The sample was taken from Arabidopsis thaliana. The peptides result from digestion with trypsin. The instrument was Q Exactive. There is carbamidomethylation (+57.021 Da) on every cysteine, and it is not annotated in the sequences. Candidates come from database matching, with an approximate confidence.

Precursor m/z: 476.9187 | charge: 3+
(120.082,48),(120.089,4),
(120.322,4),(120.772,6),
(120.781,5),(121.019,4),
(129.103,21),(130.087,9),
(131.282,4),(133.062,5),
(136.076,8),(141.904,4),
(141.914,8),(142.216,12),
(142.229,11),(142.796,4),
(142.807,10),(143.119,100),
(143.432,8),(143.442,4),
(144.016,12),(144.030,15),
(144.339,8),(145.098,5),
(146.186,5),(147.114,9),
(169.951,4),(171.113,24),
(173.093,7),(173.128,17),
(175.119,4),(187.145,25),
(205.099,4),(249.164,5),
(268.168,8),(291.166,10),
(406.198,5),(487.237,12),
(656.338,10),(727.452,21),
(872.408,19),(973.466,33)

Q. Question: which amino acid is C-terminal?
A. Lysine, symbol K.

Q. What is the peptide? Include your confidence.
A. GIATLTTDHIDGSK
Estimated probability: 0.99

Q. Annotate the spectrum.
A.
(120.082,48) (unassigned),(120.089,4) (unassigned),
(120.322,4) (unassigned),(120.772,6) (unassigned),
(120.781,5) (unassigned),(121.019,4) (unassigned),
(129.103,21) (y1-H2O),(130.087,9) (y1-NH3),
(131.282,4) (unassigned),(133.062,5) (unassigned),
(136.076,8) (unassigned),(141.904,4) (unassigned),
(141.914,8) (unassigned),(142.216,12) (unassigned),
(142.229,11) (unassigned),(142.796,4) (unassigned),
(142.807,10) (unassigned),(143.119,100) (a2),
(143.432,8) (unassigned),(143.442,4) (unassigned),
(144.016,12) (unassigned),(144.030,15) (unassigned),
(144.339,8) (unassigned),(145.098,5) (int AT-CO),
(146.186,5) (unassigned),(147.114,9) (y1),
(169.951,4) (unassigned),(171.113,24) (b2),
(173.093,7) (int AT),(173.128,17) (unassigned),
(175.119,4) (unassigned),(187.145,25) (unassigned),
(205.099,4) (unassigned),(249.164,5) (unassigned),
(268.168,8) (unassigned),(291.166,10) (y3),
(406.198,5) (y4),(487.237,12) (y9 2+),
(656.338,10) (y6),(727.452,21) (unassigned),
(872.408,19) (y8),(973.466,33) (y9)

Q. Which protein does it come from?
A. Dirigent protein 14 (DIR14, Q9T019), residues 156 to 169 (not unique: other genes encoding it, 2).